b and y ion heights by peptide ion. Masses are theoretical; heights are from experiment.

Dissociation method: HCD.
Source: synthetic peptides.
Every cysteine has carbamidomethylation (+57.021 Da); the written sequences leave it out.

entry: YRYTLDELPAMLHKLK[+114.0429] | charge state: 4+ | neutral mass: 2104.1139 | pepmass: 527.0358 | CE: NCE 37
#m/z|Intensität|Zuordnung
261.156|33|y1
292.645|3|b4++
320.172|11|b2
320.200|4|y4++
351.208|3|y8+++
374.240|25|y2
376.742|5|y5++
406.701|3|b6++
442.263|10|y6++
477.781|15|y7++
483.235|7|b3
502.335|39|y3
526.308|100|y8++
582.850|9|y9++
584.283|53|b4
639.394|55|y4
677.329|3|b11++
697.367|16|b5
704.884|3|y11++
752.478|24|y5
812.394|80|b6
883.518|21|y6
941.436|81|b7
954.555|18|y7
1051.608|18|y8
1054.520|4|b8

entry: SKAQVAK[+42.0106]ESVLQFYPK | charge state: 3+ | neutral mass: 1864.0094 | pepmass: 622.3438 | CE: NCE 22
#m/z|Intensität|Zuordnung
147.113|5|y1
216.134|9|b2
244.166|38|y2
341.682|4|y5++
378.224|16|b7++
398.224|22|y6++
407.229|19|y3
415.230|5|b4
442.745|21|b8++
447.758|5|y7++
486.261|28|b9++
491.274|7|y8++
514.298|18|b5
535.796|14|b10++
554.297|22|y4
555.795|3|y9++
585.336|14|b6
592.338|17|b11++
640.848|11|y10++
656.367|14|b12++
676.366|8|y11++
682.356|45|y5
725.901|3|y12++
729.901|16|b13++
755.441|16|b7
795.440|100|y6
811.433|15|b14++
825.448|3|y14++
859.959|1|b15++
884.484|16|b8
894.508|21|y7
971.516|14|b9
981.540|28|y8
1070.584|18|b10
1110.583|19|y9
1183.668|3|b11
1280.688|1|y10

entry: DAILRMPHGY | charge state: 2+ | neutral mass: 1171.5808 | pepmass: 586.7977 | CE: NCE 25
#m/z|Intensität|Zuordnung
182.081|16|y1
187.071|8|b2
239.103|13|y2
300.155|16|b3
350.694|3|b6++
376.162|15|y3
399.221|2|b7++
413.239|2|b4
437.224|6|y7++
467.750|100|b8++
473.214|15|y4
493.766|20|y8++
496.261|71|b9++
529.284|33|y9++
569.341|14|b5
604.255|8|y5
700.381|27|b6
760.356|13|y6
797.434|6|b7
873.440|21|y7
934.493|9|b8
986.524|4|y8
991.514|2|b9

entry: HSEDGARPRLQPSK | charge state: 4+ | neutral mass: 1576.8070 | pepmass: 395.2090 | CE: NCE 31
#m/z|Intensität|Zuordnung
147.113|32|y1
166.102|3|y3++
225.098|36|b2
234.145|13|y2
235.088|1|b4++
331.198|26|y3
336.165|8|b9+++
354.141|12|b3
370.556|85|y10+++
373.860|6|b10+++
377.167|8|b7++
408.898|11|y11+++
413.251|25|y7++
416.546|75|b11+++
448.897|17|b12+++
451.913|16|y12+++
469.168|52|b4
477.908|100|b13+++
480.923|99|y13+++
526.189|7|b5
555.331|23|y10++
560.286|11|b10++
597.226|4|b6
612.844|38|y11++
624.316|7|b11++
677.365|11|y12++
825.494|1|y7

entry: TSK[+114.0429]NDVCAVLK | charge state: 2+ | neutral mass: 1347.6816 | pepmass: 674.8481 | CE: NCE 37
#m/z|Intensität|Zuordnung
147.113|66|y1
189.087|14|b2
260.197|80|y2
359.265|23|y3
430.302|26|y4
431.225|20|b3
580.808|5|y9++
590.333|54|y5
624.324|4|y10++
660.295|8|b5
689.401|41|y6
759.363|9|b6
804.428|50|y7
918.471|100|y8
990.431|4|b8
1160.609|9|y9

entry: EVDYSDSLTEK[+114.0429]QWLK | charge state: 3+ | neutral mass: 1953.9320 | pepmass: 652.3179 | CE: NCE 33
#m/z|Intensität|Zuordnung
147.113|52|y1
229.118|15|b2
260.197|34|y2
344.145|6|b3
408.740|3|y5++
446.276|37|y3
523.785|19|y7++
574.335|31|y4
580.327|8|y8++
594.241|1|b5
623.843|9|y9++
681.357|7|y10++
724.873|24|y11++
806.404|6|y12++
816.473|47|y5
863.918|8|y13++
945.515|46|y6
1046.563|100|y7
1159.647|18|y8
1246.679|15|y9
1361.706|9|y10
1448.738|10|y11

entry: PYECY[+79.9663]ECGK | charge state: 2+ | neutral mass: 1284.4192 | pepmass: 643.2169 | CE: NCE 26
#m/z|Intensität|Zuordnung
147.113|17|y1
204.134|23|y2
247.107|5|y4++
261.123|100|b2
364.165|34|y3
390.166|50|b3
448.638|5|y6++
493.208|12|y4
513.159|10|y7++
550.197|13|b4
594.690|51|y8++
736.237|30|y5
793.226|7|b5
896.268|86|y6
922.269|19|b6
1025.310|92|y7
1082.300|14|b7
1139.321|8|b8
1188.374|89|y8